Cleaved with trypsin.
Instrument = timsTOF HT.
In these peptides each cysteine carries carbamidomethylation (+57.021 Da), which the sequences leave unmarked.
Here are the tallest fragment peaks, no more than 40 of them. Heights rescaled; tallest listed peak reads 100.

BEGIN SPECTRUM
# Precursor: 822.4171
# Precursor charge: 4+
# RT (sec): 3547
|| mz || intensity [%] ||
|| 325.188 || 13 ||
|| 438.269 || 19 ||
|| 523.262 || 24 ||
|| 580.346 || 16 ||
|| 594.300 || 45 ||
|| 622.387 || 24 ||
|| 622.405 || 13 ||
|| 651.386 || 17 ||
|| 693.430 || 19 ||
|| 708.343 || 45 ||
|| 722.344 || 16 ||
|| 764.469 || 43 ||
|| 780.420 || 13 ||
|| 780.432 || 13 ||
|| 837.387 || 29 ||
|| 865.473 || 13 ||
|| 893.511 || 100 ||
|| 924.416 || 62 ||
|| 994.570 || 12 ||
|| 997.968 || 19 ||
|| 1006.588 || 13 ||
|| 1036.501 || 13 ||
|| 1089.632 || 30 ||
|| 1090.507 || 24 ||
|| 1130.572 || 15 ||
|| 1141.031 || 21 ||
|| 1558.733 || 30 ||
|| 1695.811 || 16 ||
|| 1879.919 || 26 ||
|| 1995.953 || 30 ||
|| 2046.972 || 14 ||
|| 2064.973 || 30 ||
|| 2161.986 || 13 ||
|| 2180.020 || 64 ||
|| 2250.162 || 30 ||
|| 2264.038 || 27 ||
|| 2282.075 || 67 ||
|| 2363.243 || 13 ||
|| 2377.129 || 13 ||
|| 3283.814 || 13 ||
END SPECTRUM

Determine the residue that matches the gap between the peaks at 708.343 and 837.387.
Peak-to-peak difference 129.044; matches glutamate (E), residue mass 129.043.

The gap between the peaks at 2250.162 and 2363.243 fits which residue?
Spacing 113.081 -> leucine or isoleucine (L/I), residue mass 113.084.

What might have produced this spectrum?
{"IPNIIAAAEITNADAIHPGYGFLSENANFSR": "98%"}

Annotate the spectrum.
y4: 523.262
y5: 594.300
y6: 708.343
y7: 837.387
y8: 924.416
y14: 1558.733
y17: 1879.919
y18++: 997.968
y20: 2180.020
y20++: 1090.507
y21++: 1141.031
b3: 325.188
b4: 438.269
b6: 622.387
b7: 693.430
b8: 764.469
b9: 893.511
b10: 1006.588
b22: 2250.162
b23: 2363.243
y13-H2O++: 722.344
y20-H2O: 2161.986
y21-NH3: 2264.038
y22-NH3: 2377.129
b11-H2O: 1089.632
int PNIIAA: 580.346

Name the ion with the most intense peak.
m/z: 893.511 | Ion: b9 | Description: the first 9 residues (IPNIIAAAE), charge 1+

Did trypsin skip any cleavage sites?
There are none.

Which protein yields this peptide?
Biotin carboxylase (accC, A0A3M7L812), residues 63 to 93.